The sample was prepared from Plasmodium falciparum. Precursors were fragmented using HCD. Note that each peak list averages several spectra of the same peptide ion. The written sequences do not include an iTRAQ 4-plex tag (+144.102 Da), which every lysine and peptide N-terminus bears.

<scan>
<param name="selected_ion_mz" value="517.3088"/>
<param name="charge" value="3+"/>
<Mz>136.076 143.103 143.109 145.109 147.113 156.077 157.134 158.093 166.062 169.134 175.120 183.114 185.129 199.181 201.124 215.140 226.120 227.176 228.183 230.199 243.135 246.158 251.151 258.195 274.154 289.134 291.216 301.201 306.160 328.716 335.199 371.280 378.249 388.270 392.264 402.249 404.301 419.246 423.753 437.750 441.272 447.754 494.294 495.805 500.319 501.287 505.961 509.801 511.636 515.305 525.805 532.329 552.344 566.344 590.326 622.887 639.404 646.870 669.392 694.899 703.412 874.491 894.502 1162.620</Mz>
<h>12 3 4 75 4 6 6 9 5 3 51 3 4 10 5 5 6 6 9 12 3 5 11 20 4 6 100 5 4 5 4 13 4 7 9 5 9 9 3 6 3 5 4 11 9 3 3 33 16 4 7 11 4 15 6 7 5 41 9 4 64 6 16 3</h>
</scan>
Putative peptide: IIERPQHLLMR [0.99]
Modifications: only the fixed ones
Order not fixed by the main ion series: P5-Q6
Peak annotations: 145.11 whole tag; 158.09 y1-NH3; 175.12 y1; 199.18 int(LL-CO); 215.14 int(IE-CO); 226.12 int(PQ); 227.18 int(LL); 230.20 a1; 243.14 int(IE); 251.15 int(HL); 258.20 b1; 289.13 y2-NH3; 306.16 y2; 328.72 b4(2+); 335.20 y5(2+); 371.28 b2; 419.25 y3; 441.27 b6(2+); 447.75 y7(2+); 500.32 b3; 501.29 b7-NH3(2+); 509.80 b7(2+); 511.64 precursor-NH3(3+); 515.31 y4-NH3; 525.81 y8(2+); 532.33 y4; 566.34 b8(2+); 590.33 y9(2+); 622.89 b9(2+); 639.40 b4-NH3; 646.87 y10(2+); 669.39 y5; 894.50 y7; 1162.62 y9-NH3